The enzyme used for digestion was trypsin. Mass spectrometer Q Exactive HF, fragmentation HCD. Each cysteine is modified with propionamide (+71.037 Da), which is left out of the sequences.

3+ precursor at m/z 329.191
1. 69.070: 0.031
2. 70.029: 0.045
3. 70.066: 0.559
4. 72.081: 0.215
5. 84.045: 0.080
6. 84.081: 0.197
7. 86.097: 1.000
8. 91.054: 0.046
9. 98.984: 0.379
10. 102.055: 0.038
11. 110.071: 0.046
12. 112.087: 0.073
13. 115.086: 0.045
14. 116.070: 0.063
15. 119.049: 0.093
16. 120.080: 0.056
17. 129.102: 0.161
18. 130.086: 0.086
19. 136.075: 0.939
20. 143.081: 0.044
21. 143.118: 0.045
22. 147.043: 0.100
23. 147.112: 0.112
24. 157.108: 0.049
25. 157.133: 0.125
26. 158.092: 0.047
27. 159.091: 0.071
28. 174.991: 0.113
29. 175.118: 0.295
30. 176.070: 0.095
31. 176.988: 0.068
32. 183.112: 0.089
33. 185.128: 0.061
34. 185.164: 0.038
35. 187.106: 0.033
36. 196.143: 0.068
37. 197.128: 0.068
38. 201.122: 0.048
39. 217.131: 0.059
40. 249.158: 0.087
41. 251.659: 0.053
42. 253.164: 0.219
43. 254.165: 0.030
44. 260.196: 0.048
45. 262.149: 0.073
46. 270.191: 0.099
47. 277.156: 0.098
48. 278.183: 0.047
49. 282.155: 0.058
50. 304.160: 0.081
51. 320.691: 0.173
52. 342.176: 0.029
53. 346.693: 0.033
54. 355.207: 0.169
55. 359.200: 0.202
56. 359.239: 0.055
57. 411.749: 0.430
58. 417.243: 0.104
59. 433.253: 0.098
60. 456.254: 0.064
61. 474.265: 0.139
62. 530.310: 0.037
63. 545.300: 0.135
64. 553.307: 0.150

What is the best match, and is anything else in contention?
YLRPPPSR, very strong

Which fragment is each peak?
immonium P: 70.07
immonium L/I: 86.10
immonium R-NH3: 112.09
immonium Y: 136.08
y1-H2O: 157.11
y1-NH3: 158.09
y1: 175.12
b3++: 217.13
a2: 249.16
y2: 262.15
int. LR: 270.19
b2: 277.16
y3-NH3: 342.18
y6-NH3++: 346.69
y6++: 355.21
y3: 359.20
y7++: 411.75
b3: 433.25
y4: 456.25
b4: 530.31
y5: 553.31